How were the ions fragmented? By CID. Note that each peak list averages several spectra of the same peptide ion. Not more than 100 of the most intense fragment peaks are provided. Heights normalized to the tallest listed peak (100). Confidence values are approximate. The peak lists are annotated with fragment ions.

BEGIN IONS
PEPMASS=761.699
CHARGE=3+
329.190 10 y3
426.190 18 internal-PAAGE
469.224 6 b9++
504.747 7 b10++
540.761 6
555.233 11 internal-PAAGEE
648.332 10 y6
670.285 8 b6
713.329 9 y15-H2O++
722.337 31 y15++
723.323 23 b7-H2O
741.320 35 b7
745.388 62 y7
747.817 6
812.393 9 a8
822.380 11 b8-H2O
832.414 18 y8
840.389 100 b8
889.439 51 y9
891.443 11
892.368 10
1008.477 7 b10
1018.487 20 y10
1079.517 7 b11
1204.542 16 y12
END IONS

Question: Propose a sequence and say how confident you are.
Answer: C(cam)GHTLTAVPAAGEEGSPGYVGPR
How sure: 0.99

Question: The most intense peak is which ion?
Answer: What appears at m/z 840.389 is b8, namely the first 8 residues (CGHTLTAV), charge 1+.